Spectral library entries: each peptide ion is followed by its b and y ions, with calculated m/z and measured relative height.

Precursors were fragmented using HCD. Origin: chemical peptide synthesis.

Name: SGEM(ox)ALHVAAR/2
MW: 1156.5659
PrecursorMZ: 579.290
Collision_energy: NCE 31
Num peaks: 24
145.061 10 b2
175.119 15 y1
246.156 11 y2
274.103 26 b3
277.164 5 y5^2
317.193 40 y3
333.706 5 y6^2
369.224 3 y7^2
416.262 43 y4
421.139 14 b4
442.742 30 y8^2
492.176 17 b5
507.263 17 y9^2
535.774 24 y10^2
553.320 100 y5
605.260 7 b6
666.405 52 y6
737.442 52 y7
742.319 14 b7
841.387 11 b8
884.477 11 y8
912.424 5 b9
983.461 4 b10
1013.520 2 y9

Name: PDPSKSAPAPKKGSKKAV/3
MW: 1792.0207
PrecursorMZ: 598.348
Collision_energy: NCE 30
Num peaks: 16
189.123 6 y2
213.087 52 b2
317.218 7 y3
426.217 7 b9^2
471.808 15 y9^2
555.853 5 y11^2
589.367 10 y6
634.888 22 y13^2
698.935 14 y14^2
717.462 11 y7
738.912 7 b15^2
742.451 15 y15^2
790.978 100 y16^2
848.491 13 y17^2
851.426 10 b9
942.609 8 y9

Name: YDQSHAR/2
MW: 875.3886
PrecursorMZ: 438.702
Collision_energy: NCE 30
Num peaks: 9
175.119 42 y1
246.156 23 y2
279.098 30 b2
299.656 26 y5^2
357.170 41 y6^2
383.215 38 y3
470.247 86 y4
598.306 85 y5
713.333 100 y6

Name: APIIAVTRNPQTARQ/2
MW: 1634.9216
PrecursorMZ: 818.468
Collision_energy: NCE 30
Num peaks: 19
147.076 73 y1
169.097 35 b2
282.181 61 b3
303.178 15 y2
374.215 20 y3
395.265 37 b4
466.302 39 b5
475.262 9 y4
565.371 16 b6
631.864 11 b12^2
677.881 10 y12^2
700.374 46 y6
734.423 11 y13^2
745.434 100 b14^2
822.520 22 b8
936.562 32 b9
1161.674 13 b11
1262.722 11 b12
1333.759 10 b13

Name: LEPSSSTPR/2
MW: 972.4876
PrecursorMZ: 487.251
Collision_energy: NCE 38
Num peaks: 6
175.119 100 y1
317.661 12 y6^2
340.187 8 b3
547.283 30 y5
634.315 95 y6
799.383 4 b8

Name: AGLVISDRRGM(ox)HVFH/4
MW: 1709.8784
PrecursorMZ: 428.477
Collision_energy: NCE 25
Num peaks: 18
129.066 6 b2
156.077 24 y1
242.150 3 b3
303.145 3 y2
341.218 1 b4
352.515 2 y8^3
402.214 1 y3
419.868 2 y10^3
437.231 1 b12^3
457.563 22 y11^3
490.586 52 y12^3
528.269 53 y8^2
528.281 53 y13^3
547.288 100 y14^3
629.299 1 y10^2
685.841 1 y11^2
704.878 1 b13^2
735.375 1 y12^2

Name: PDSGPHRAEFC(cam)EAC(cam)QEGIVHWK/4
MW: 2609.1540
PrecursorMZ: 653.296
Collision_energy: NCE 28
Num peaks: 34
147.113 17 y1
213.087 18 b2
235.629 5 y3^2
285.163 6 y4^2
333.192 32 y2
370.216 15 y6^2
461.863 16 b12^3
470.251 22 y3
474.220 9 b9^2
485.542 30 b13^3
498.767 6 y8^2
538.886 6 b14^3
547.754 8 b10^2
569.319 36 y4
578.782 12 y9^2
614.301 8 y10^2
624.586 12 b16^3
627.770 12 b11^2
643.593 7 b17^3
682.404 13 y5
692.291 70 b12^2
714.311 6 b19^3
727.810 100 b13^2
739.425 82 y6
759.997 6 b20^3
771.021 7 y19^3
800.032 25 y20^3
807.825 31 b14^2
838.374 8 y21^3
868.468 44 y7
871.854 21 b15^2
964.886 21 b17^2
996.526 19 y8
1156.557 6 y9

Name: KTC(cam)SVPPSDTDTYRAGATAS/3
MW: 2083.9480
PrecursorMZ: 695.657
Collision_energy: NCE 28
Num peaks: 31
106.050 24 y1
177.087 23 y2
230.150 4 b2
278.135 5 y3
337.171 12 b6^2
385.697 3 b7^2
406.193 3 y5
477.213 5 b4
537.250 8 b10^2
576.281 100 b5
633.331 8 y7
645.288 20 b12^2
658.292 15 y13^2
673.334 15 b6
706.818 4 y14^2
755.344 38 y15^2
796.395 17 y8
804.870 15 b14^2
804.879 15 y16^2
840.388 14 b15^2
857.419 8 b8
868.899 15 b16^2
897.442 19 y9
904.418 43 b17^2
954.941 66 b18^2
972.445 15 b9
990.460 26 b19^2
1012.469 12 y10
1113.517 5 y11
1188.520 6 b11
1315.576 4 y13

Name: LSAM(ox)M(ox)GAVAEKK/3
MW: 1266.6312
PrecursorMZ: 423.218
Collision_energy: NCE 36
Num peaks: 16
147.113 56 y1
201.123 23 b2
238.147 3 y4^2
272.160 8 b3
275.208 100 y2
404.250 28 y3
419.196 60 b4
425.229 13 y8^2
475.287 100 y4
498.746 11 y9^2
574.356 68 y5
623.253 5 b6
645.393 17 y6
694.290 3 b7
702.414 72 y7
849.450 27 y8